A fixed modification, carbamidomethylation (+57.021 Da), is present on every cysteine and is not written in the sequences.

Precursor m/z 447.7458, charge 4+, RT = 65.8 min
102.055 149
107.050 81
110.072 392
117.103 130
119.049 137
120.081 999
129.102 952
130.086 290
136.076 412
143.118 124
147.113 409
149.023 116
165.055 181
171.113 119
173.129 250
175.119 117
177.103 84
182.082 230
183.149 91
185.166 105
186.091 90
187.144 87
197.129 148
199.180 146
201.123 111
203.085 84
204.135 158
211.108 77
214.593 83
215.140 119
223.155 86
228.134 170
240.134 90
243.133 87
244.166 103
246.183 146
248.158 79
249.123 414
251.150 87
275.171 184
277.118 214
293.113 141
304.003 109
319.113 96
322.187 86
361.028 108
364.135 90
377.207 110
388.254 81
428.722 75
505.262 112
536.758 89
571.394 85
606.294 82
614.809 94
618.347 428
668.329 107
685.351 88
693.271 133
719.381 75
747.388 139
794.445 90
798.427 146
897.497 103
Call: VQLENGHIVLCHIAGK, 99%
Modifications: only the fixed ones; Chemical formula: C78H130N24O22S; Calculated monoisotopic mass: 1786.9512 Da; Precursor error: +1.6 ppm; Intensity explained: 31%; Bonds covered: 8 of 15; Protein: Translation initiation factor IF-1 (infA, A0AAI8MLJ7); Residues: 24-39; Taxon: Helicobacter cinaedi; Neutral mass: 1786.954 Da; Residues the ladder does not order: V1-Q2, L3-I8, C11-H12
Assignments:
102.055	immonium E
110.072	immonium H
129.102	y1-18
130.086	y1-17
147.113	y1
204.135	y2
211.108	b2-17
228.134	b2
275.171	y3
322.187	int(HIA)
388.254	y4
505.262	b13(3+)
685.351	y6
798.427	y7
897.497	y8

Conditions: The sample was obtained from Helicobacter cinaedi CCUG 18818 = ATCC BAA-847. Sample conditions: strain: ATCC BAA-847. The enzyme used for digestion was trypsin. Instrument: Q Exactive HF.